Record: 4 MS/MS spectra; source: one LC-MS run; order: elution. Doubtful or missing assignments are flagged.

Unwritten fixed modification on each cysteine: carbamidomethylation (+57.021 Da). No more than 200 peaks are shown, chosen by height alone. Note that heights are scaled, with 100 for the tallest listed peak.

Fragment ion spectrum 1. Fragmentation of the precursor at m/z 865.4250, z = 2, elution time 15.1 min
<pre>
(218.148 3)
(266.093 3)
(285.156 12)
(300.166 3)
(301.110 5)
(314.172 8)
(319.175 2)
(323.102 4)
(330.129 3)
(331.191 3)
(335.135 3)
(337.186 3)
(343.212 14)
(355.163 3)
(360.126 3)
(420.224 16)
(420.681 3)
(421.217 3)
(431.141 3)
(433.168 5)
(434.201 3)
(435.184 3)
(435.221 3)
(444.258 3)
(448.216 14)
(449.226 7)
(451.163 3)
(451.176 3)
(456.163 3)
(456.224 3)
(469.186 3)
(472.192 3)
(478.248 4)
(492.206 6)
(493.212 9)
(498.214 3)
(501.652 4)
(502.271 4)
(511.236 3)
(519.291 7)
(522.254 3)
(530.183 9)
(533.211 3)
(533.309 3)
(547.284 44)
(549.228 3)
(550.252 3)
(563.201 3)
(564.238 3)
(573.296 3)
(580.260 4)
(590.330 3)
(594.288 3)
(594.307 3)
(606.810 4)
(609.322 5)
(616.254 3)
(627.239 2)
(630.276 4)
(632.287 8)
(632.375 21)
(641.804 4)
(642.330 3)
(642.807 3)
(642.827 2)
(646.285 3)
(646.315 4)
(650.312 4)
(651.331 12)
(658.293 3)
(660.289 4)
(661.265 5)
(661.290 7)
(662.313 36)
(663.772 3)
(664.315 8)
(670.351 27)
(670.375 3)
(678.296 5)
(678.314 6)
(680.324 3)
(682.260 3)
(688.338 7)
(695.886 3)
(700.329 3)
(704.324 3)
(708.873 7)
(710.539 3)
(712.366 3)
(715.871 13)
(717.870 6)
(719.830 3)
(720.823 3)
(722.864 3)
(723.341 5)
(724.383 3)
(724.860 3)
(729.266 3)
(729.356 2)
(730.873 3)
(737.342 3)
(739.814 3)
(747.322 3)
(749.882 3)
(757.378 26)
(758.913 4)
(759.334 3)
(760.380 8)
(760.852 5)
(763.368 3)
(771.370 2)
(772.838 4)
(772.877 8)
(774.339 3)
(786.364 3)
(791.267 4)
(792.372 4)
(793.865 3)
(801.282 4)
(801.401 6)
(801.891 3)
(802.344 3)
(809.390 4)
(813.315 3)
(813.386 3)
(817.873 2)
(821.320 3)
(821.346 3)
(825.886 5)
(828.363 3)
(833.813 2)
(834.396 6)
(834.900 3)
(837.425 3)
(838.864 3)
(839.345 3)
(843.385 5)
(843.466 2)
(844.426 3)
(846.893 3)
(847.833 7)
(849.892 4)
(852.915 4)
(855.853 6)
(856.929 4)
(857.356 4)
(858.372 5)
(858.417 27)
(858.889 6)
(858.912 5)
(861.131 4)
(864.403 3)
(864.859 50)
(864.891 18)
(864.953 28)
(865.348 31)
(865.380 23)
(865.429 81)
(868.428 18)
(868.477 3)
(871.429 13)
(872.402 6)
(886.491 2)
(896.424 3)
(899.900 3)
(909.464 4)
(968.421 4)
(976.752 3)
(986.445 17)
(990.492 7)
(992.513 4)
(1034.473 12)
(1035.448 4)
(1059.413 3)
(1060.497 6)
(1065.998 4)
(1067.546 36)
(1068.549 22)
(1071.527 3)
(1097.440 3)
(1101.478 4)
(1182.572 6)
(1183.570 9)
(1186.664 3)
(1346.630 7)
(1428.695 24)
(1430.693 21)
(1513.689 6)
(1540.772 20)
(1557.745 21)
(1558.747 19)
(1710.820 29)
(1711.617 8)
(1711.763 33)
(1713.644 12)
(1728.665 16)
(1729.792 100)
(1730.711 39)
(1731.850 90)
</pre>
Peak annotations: 343.212 y_3; 444.258 y_4; 573.296 y_5; 670.351 y_6; 757.378 y_7; 871.429 y_8; 1067.546 y_10; 1182.572 y_11; 722.864 y_13(2+); 285.156 b_3; 448.216 b_4; 547.284 b_5; 662.313 b_6; 771.370 y_14-NH3(2+); 420.224 a_4; 519.291 a_5; 492.206 int. NYVD; 1068.549 y_10 13C; 1183.570 y_11 13C
Candidates: {"GINYVDPVNSPETPAR selected as M+1": 0.80}

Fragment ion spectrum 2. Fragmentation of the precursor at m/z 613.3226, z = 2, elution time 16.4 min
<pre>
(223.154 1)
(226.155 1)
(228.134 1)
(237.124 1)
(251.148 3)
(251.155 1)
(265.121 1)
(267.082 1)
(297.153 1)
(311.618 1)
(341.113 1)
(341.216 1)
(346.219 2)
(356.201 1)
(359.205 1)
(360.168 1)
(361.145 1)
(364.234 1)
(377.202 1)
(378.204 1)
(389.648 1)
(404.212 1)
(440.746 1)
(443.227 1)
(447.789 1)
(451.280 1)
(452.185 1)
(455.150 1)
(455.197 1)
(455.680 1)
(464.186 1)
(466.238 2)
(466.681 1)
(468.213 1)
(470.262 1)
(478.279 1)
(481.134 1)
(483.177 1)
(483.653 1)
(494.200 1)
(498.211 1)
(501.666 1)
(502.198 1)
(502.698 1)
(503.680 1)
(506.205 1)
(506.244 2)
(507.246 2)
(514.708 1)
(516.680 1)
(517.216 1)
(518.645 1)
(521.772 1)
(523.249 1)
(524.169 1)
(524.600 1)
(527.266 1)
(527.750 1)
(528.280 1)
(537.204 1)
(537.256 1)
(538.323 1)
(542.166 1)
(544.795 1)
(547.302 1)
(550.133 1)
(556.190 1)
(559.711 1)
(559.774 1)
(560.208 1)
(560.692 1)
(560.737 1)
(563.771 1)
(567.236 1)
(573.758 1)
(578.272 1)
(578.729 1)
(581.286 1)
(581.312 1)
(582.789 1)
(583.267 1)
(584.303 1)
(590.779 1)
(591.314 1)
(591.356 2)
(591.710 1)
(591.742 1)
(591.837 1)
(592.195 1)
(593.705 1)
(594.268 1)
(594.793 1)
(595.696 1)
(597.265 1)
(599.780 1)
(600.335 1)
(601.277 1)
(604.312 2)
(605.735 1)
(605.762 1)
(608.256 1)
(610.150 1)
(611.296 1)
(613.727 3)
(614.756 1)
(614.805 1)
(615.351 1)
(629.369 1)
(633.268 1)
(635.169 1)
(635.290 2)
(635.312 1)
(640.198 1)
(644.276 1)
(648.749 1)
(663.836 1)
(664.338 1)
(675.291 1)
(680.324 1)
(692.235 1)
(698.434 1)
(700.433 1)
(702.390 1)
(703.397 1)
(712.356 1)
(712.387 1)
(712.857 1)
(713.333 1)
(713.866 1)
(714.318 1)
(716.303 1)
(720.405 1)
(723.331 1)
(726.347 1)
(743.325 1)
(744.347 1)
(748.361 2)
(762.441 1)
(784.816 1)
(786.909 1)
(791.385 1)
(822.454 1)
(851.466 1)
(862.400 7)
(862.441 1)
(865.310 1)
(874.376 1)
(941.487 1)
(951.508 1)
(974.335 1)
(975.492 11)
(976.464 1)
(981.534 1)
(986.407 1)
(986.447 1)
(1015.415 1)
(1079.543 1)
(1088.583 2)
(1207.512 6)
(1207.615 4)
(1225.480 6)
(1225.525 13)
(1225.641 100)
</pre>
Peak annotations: 748.361 y_8; 975.492 y_10; 1088.583 y_11; 544.795 y_11(2+); 251.148 b_2; 478.279 b_4; 1079.543 b_11; 528.280 y_6-H2O; 591.314 b_5-H2O; 223.154 a_2; 604.312 parent-H2O(2+); 1225.641 parent
Candidates: {"HINLMAPTGSGK": 0.30, "HILNMAPTGSGK": 0.15}

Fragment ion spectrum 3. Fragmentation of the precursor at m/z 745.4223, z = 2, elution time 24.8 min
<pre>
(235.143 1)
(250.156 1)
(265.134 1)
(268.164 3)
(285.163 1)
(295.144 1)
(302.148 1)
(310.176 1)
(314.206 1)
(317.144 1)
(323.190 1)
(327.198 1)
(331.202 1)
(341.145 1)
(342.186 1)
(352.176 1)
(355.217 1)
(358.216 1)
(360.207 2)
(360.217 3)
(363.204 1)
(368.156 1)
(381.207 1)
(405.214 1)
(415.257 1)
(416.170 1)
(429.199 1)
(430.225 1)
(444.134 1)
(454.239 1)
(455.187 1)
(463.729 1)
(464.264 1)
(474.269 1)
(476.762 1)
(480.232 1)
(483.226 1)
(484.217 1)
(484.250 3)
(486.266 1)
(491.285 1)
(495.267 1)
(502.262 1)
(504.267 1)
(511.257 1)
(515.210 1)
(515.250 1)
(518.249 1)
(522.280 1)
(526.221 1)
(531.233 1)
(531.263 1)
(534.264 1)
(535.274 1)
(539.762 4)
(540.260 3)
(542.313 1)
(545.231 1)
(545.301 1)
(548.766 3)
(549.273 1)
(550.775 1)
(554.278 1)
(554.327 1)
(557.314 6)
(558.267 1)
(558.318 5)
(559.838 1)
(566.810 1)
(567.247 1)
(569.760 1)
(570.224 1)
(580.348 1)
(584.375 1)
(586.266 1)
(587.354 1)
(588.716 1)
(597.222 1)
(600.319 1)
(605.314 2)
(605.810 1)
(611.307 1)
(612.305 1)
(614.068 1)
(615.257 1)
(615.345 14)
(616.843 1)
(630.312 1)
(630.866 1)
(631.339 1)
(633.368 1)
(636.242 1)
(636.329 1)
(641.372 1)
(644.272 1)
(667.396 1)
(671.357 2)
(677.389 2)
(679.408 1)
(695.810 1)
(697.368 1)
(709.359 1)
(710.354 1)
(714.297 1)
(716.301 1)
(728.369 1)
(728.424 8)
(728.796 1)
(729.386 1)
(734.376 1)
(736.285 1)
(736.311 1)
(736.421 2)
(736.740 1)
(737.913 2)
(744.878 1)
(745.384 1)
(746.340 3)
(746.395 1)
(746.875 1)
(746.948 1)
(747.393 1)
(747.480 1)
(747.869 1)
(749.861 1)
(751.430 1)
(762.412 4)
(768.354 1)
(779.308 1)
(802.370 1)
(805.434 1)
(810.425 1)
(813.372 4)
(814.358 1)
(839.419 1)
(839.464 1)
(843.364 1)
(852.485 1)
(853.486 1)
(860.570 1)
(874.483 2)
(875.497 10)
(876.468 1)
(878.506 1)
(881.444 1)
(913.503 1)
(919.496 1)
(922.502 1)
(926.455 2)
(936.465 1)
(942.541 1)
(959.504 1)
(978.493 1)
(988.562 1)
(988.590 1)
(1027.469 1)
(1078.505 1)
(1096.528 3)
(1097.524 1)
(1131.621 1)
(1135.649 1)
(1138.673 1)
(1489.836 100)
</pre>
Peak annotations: 728.424 y_8; 1135.649 y_11; 268.164 b_3; 502.262 b_5; 615.345 b_6; 762.412 b_7; 875.497 b_8; 250.156 b_3-H2O; 484.250 b_5-H2O; 474.269 a_5; 587.354 a_6; 736.421 parent-H2O(2+); 1489.836 parent
Candidates: {"PIGSFLFLGPTGVGK": 0.85}
PTMs: none
Molecular formula: C72H112N16O18

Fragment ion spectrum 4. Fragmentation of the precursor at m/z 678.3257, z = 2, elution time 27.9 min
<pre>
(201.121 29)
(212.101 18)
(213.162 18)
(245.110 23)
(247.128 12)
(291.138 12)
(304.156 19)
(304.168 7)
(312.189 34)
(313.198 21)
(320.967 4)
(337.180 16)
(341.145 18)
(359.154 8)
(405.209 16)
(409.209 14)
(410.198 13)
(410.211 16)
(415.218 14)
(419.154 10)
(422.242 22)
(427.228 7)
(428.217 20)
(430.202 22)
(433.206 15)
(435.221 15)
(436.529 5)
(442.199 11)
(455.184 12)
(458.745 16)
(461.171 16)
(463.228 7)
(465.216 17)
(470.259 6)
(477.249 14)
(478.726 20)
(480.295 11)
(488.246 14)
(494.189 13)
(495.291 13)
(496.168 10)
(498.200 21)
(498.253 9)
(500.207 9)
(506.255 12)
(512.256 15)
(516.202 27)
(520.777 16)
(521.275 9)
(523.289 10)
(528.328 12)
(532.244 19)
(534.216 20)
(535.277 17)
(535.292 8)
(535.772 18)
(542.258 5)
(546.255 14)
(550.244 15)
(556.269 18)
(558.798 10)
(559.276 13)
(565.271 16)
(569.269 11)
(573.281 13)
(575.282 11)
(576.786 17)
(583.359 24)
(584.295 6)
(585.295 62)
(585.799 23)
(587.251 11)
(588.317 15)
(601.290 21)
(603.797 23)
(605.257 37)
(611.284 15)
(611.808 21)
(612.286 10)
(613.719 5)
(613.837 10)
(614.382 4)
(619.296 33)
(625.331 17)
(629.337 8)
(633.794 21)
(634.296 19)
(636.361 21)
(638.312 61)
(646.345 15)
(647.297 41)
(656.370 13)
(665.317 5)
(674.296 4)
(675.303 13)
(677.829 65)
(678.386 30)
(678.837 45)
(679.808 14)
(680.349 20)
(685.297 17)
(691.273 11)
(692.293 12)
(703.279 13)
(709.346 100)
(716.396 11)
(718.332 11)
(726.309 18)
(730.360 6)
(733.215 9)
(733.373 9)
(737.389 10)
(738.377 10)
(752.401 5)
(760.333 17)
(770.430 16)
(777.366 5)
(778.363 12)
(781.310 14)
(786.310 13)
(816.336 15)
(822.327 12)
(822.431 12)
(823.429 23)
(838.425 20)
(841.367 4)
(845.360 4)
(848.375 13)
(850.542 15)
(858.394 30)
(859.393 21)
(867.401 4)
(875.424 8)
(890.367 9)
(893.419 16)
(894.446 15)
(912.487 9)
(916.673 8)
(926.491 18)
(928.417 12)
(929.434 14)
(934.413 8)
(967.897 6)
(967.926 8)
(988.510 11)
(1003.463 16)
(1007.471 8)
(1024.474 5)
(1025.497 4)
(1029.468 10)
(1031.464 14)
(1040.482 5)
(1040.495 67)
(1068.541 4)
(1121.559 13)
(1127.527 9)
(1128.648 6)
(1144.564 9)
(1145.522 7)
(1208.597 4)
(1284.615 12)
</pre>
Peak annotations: no ion series assigned
Candidates: unassigned

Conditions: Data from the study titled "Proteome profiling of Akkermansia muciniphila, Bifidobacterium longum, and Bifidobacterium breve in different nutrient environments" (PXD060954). Sample organism: Akkermansia muciniphila ATCC BAA-835. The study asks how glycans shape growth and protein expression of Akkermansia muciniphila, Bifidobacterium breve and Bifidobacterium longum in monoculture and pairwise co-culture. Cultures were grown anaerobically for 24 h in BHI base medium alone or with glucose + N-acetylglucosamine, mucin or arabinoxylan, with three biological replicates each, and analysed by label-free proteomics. Recorded for this sample: strain: ATCC BAA-835; treatment: monoculture; medium: BHI base medium; material: cell pellet; time: 24 h. The proteins were cleaved with trypsin. The measurements were made on timsTOF Pro.